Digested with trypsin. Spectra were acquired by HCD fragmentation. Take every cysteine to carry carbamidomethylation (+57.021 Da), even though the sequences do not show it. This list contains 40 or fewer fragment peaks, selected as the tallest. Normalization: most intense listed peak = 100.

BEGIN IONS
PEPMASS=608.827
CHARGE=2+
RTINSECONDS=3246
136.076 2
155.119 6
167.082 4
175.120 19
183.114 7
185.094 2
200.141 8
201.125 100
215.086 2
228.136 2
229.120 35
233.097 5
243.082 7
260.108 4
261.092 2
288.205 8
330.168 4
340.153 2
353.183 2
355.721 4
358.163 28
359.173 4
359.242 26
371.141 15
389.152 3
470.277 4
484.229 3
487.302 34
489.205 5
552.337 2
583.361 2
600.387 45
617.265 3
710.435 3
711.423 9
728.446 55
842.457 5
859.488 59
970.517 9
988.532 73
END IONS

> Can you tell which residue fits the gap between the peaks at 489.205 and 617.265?
Gap: 128.060 | Match: glutamine (Q) | Residue mass: 128.059

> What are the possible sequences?
N(deam)IEMQLQAIR (confidence 99%)

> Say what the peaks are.
m/z 175.120: y1
m/z 288.205: y2
m/z 359.242: y3
m/z 487.302: y4
m/z 600.387: y5
m/z 728.446: y6
m/z 859.488: y7
m/z 988.532: y8
m/z 229.120: b2
m/z 358.163: b3
m/z 489.205: b4
m/z 617.265: b5
m/z 470.277: y4-NH3
m/z 583.361: y5-NH3
m/z 711.423: y6-NH3
m/z 842.457: y7-NH3
m/z 970.517: y8-H2O
m/z 340.153: b3-H2O
m/z 201.125: a2
m/z 330.168: a3
m/z 233.097: int EM-CO
m/z 243.082: int EM-H2O
m/z 260.108: int MQ
m/z 261.092: int EM
m/z 371.141: int EMQ-H2O
m/z 389.152: int EMQ

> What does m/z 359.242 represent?
The peak at m/z 359.242 belongs to y3, i.e. the last 3 residues (AIR), charge 1+.